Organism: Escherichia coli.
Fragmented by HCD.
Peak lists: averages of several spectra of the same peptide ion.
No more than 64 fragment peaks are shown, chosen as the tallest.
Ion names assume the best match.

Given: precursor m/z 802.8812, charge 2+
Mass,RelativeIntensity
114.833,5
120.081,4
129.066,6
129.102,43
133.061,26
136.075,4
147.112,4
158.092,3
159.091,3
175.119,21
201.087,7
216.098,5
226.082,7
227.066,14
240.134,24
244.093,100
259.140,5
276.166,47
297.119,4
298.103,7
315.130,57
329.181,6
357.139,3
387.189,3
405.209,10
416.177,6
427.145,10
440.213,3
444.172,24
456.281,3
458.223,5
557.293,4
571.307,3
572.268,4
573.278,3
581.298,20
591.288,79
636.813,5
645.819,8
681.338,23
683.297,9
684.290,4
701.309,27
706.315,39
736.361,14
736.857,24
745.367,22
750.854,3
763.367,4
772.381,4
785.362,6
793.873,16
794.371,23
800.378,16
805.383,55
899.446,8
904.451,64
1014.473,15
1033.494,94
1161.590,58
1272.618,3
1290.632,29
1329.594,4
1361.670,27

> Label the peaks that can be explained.
175.119 y1 +R, 276.166 y2 +T, 405.209 y3 +E, 591.288 y4 +W, 706.315 y5 +D, 805.383 y6 +V, 904.451 y7 +V, 1033.494 y8 +E, 1161.590 y9 +K, 581.298 y9^2, 1290.632 y10 +E, 645.819 y10^2, 1361.670 y11 +A, 681.338 y11^2, 745.367 y12^2 +Q, 244.093 b2 +DQ, 315.130 b3 +A, 444.172 b4 +E, 572.268 b5 +K, 701.309 b6 +E, 800.378 b7 +V, 899.446 b8 +V, 1014.473 b9 +D, 1329.594 b11 +WE, 158.092 y1-17, 259.140 y2-17, 573.278 y4-18, 1272.618 y10-18, 636.813 y10-18^2, 736.361 y12-18^2, 736.857 y12-17^2, 226.082 b2-18, 227.066 b2-17, 297.119 b3-18, 298.103 b3-17, 427.145 b4-17, 683.297 b6-18, 216.098 a2, 416.177 a4, 772.381 a7, 793.873 p-18^2, 794.371 p-17^2, 201.087 AE internal, 329.181 AEK internal, 387.189 EKE internal, 456.281 KEVV internal, 458.223 AEKE internal, 159.091 W immonium, 684.290 b6-18 M+1

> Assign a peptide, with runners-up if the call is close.
DQAEKEVVDWETR
ID confidence: near certain

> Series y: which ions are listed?
y1, y2, y3, y4, y5, y6, y7, y8, y9, y10, y11 and y12.

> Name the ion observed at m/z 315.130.
The ion observed at m/z 315.130 is b3. It represents the first 3 residues (DQA), charge 1+.